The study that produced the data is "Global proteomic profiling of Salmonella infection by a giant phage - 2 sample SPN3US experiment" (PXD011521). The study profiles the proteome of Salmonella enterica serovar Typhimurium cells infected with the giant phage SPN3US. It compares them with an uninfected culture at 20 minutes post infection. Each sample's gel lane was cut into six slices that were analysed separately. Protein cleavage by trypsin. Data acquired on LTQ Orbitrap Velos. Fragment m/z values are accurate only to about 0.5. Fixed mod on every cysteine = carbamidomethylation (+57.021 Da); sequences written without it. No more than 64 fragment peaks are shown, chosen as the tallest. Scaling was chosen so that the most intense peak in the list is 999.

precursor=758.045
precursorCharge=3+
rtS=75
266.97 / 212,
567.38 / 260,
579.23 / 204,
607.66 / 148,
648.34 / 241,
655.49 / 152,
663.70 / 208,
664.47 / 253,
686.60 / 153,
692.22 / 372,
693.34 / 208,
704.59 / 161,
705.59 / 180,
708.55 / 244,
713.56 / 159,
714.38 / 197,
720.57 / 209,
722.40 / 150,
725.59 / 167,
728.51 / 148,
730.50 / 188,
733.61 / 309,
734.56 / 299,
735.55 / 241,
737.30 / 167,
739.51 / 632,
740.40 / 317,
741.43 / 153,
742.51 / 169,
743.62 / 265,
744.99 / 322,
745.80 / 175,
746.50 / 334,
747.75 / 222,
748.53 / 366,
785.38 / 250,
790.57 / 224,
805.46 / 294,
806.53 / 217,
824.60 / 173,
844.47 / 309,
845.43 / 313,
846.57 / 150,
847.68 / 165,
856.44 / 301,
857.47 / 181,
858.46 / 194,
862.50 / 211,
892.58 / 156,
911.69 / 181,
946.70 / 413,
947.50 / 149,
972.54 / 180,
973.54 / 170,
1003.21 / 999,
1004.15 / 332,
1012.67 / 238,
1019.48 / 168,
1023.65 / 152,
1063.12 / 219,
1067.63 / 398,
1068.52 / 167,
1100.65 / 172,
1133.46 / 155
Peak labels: y6 648.34 | y7 785.38 | y8 856.44 | y9 1019.48 | y10 1133.46 | y10++ 567.38 | y12++ 705.59 | y13++ 733.61 | y14++ 790.57 | y17++ 946.70 | y18++ 1003.21 | y19++ 1067.63 | b5 579.23 | b6 692.22 | b7 805.46 | b8 862.50 | b12++ 708.55 | b18++ 1012.67 | b19++ 1063.12 | b8-H2O 844.47 | b8-NH3 845.43 | b6 13C 693.34 | b8-NH3 13C 846.57 | y8 13C 857.47
Suggested sequence: HELAQLLGFENYAHESLATK picked at isotope +1
Conf.: 90%
Modifications: none
Molecular formula: C102H155N27O32
Calculated monoisotopic mass: 2270.1331 Da
Matched intensity: 44%
Observed mass: 2271.113 Da (M+1 peak)
Stretches of unproven order: A4-Q5, F9-E10, E15-A18